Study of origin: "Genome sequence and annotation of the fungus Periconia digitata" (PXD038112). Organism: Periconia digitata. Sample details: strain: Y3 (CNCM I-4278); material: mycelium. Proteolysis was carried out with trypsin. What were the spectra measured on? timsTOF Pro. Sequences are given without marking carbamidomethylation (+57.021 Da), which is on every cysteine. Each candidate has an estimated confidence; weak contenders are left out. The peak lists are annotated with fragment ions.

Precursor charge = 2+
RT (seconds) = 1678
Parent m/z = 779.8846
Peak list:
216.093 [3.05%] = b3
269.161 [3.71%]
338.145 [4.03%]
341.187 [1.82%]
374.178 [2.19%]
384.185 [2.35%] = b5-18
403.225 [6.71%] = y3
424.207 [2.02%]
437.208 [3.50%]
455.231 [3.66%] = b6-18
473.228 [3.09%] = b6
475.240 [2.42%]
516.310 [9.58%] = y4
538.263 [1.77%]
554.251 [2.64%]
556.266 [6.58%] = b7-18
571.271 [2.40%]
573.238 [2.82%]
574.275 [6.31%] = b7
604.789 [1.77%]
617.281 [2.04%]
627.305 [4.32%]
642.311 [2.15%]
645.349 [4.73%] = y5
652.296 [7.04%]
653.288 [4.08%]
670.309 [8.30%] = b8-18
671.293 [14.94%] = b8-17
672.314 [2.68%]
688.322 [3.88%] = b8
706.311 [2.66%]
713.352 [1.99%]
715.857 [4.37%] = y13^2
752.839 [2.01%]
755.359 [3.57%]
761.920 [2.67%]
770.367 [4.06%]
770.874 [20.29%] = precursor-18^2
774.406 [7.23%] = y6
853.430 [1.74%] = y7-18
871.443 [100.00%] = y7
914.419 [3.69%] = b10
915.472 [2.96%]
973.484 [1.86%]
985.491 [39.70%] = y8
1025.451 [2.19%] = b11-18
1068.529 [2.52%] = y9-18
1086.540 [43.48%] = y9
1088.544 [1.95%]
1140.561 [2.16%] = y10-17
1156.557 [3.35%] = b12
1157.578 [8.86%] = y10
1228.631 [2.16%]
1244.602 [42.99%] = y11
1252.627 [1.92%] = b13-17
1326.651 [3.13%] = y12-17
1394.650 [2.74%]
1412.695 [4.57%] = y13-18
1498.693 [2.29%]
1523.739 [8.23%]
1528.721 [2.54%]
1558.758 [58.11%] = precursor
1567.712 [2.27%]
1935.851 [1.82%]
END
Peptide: AGSVSATNPEELLDR
ID confidence: confident
Calculated mass: 1557.7635 Da; Precursor mass error: -5.7 ppm; Intensity explained: 81%; Cleavages seen: 11 of 14; Protein match: HTH APSES-type domain-containing protein (PDIGIT_LOCUS1897, A0A9W4U726); Species: Periconia digitata; Observed mass: 1557.755 Da; Stretches of unproven order: A1-G2, L13-R15